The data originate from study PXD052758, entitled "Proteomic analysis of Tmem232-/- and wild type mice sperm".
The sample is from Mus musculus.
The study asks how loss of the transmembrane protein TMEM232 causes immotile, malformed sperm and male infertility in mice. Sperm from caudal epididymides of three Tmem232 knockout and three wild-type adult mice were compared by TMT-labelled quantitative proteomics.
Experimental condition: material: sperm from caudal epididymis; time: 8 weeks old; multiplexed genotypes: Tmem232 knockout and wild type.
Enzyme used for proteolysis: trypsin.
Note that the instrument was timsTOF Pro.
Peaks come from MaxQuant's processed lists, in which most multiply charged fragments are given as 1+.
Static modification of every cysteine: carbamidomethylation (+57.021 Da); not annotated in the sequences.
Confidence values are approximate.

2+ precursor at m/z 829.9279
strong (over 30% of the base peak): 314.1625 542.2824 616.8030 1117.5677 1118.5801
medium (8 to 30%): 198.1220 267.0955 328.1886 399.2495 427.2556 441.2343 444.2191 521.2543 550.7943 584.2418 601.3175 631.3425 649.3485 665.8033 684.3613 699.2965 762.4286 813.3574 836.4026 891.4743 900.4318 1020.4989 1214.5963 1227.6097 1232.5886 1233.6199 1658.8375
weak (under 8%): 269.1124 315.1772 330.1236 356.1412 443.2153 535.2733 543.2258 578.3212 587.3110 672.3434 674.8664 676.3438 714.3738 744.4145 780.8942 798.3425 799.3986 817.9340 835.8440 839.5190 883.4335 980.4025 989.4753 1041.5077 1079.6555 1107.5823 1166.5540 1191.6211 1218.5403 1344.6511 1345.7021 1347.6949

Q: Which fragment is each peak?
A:
m/z 1117.5677: y10
m/z 542.2824: b5
m/z 616.8030: y11^2+
m/z 1232.5886: y11
m/z 521.2543: y5
m/z 1658.8375: precursor
m/z 762.4286: y7
m/z 891.4743: y8
m/z 649.3485: y6
m/z 1214.5963: y11-H2O
m/z 631.3425: y6-H2O
m/z 427.2556: b4
m/z 1345.7021: y12
m/z 356.1412: int PEE
m/z 714.3738: y13-NH3^2+
m/z 744.4145: y7-H2O
m/z 443.2153: int DVLD

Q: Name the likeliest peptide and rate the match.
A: {"VDVLDPEELKSESAK": "99%"}

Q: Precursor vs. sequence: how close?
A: Using the theoretical m/z of 829.9278, one obtains an error of +0.1 ppm.

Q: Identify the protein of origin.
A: Protein PBDC1 (Pbdc1, Q9D0B6), residues 84 to 98.

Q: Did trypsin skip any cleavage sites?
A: The count is 1, after K10.

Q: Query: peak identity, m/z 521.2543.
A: The identity of the m/z 521.2543 peak is y5: the last 5 residues (SESAK), charge 1+.